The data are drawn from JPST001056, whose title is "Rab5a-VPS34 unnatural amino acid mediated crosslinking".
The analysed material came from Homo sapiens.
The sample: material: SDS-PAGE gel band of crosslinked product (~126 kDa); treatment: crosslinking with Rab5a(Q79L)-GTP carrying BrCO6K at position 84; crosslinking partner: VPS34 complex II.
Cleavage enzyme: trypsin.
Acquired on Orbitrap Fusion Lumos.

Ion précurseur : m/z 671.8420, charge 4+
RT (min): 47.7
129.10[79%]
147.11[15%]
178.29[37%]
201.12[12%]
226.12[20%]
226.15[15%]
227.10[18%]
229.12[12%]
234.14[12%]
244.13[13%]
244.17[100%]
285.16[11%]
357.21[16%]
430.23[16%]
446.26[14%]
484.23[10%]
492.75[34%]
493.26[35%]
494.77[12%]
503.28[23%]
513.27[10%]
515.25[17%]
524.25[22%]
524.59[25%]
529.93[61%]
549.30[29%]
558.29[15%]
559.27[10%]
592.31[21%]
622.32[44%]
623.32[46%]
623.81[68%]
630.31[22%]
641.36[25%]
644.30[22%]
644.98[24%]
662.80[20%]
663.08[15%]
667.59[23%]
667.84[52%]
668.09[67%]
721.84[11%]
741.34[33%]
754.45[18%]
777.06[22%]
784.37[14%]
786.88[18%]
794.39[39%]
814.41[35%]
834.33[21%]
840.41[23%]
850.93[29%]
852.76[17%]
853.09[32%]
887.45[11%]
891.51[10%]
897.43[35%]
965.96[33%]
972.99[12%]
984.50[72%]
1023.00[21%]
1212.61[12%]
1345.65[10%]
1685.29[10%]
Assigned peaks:
m/z 147.11: y1
m/z 244.17: y2
m/z 430.23: y4
m/z 559.27: y5
m/z 630.31: y6
m/z 887.45: y8
m/z 984.50: y9
m/z 492.75: y9²⁺
m/z 549.30: y10²⁺
m/z 1212.61: y11
m/z 840.41: y15²⁺
m/z 897.43: y16²⁺
m/z 965.96: y17²⁺
m/z 644.30: y17³⁺
m/z 852.76: y23³⁺
m/z 244.13: b2
m/z 357.21: b3
m/z 641.36: b6
m/z 754.45: b7
m/z 891.51: b8
m/z 446.26: b8²⁺
m/z 503.28: b9²⁺
m/z 794.39: b14²⁺
m/z 529.93: b14³⁺
m/z 850.93: b15²⁺
m/z 814.41: b22³⁺
m/z 129.10: y1-H2O
m/z 226.15: y2-H2O
m/z 226.12: b2-H2O
m/z 227.10: b2-NH3
m/z 494.77: b9-NH3²⁺
m/z 667.59: precursor-NH3⁴⁺
m/z 201.12: internal-DL-CO
m/z 229.12: internal-DL
m/z 285.16: internal-LGN
m/z 493.26: y9²⁺ isotope
m/z 667.84: precursor-NH3⁴⁺ isotope
m/z 668.09: precursor-NH3⁴⁺ 2nd isotope
m/z 853.09: y23³⁺ isotope
Top hit: KDLGNIIHNLC[Carbamidomethyl]GHDLPEKAEGEPK
How sure: almost certain
Also possible: none in contention
Modifications: carbamidomethylation on C11
Theoretical neutral mass: 2683.3388 Da
Precursor mass error: +0.0 ppm
Intensity explained: 67%
Cleavages seen: 16 of 23
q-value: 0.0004
Protein: Phosphoinositide 3-kinase regulatory subunit 4 (PIK3R4, Q99570)
Residues: 348-371
Order not shown by the fragments: G4-I6, L10-H13, E17-K18, G21-E22